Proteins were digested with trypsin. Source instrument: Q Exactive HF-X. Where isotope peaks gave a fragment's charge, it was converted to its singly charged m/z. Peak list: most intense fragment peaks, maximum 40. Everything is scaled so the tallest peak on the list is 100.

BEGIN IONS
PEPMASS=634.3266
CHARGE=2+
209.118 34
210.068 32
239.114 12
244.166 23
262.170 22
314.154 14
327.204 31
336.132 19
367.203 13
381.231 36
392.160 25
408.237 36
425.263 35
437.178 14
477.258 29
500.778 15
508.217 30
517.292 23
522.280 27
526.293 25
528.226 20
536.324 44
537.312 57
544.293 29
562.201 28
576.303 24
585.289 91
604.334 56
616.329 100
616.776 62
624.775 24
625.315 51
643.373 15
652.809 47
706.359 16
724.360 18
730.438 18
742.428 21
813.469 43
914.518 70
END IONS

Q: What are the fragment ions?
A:
y3 +TEK(+4) 381.231
y4 +Y 544.293
y6 +VV 742.428
y7 +A 813.469
y8 +T 914.518
y9^2 +H 526.293
b7 724.360
y2-H2O 262.170
y9-H2O^2 517.292
b3-H2O 336.132
b4-H2O 437.178
b5-H2O 508.217
b7-H2O 706.359

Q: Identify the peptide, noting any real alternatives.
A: ESHTAVVYTEK(+4)
Estimated confidence: almost certain

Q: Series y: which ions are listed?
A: y3, y4, y6, y7, y8 and y9.